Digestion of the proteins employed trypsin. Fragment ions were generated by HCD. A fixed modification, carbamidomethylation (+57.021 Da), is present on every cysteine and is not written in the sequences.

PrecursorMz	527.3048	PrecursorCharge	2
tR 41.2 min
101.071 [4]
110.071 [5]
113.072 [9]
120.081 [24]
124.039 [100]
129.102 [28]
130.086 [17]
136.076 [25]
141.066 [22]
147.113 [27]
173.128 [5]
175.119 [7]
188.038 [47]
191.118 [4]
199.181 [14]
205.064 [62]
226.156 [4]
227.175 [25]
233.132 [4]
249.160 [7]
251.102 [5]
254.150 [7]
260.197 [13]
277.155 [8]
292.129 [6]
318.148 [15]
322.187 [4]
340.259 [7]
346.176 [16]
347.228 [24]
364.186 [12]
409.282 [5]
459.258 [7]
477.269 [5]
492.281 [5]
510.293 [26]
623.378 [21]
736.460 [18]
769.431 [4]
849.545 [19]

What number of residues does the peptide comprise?
Number of residues: 9.

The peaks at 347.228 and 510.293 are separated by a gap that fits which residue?
Taking the difference yields 163.065, in agreement with tyrosine (Y), residue mass 163.063.

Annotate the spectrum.
147.113 is y1 +K, 260.197 is y2 +L, 347.228 is y3 +S, 510.293 is y4 +Y, 623.378 is y5 +L, 736.460 is y6 +L, 849.545 is y7 +L, 205.064 is b2 +GM[Oxidation], 318.148 is b3 +L, 129.102 is y1-H2O, 130.086 is y1-NH3, 492.281 is y4-H2O, 141.066 is b2-CH4SO, 254.150 is b3-CH4SO, 199.181 is int LL-CO, 227.175 is int LL, 249.160 is int LY-CO, 251.102 is int YS, 277.155 is int LY, 340.259 is int LLL, 346.176 is int LYS-H2O, 364.186 is int LYS, 477.269 is int LLYS, 136.076 is imm Y

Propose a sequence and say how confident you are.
{"GM[Oxidation]LLLYSLK": 0.99}

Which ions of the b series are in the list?
b2 and b3.

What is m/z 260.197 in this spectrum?
What appears at m/z 260.197 is y2, namely the last 2 residues (LK), charge 1+.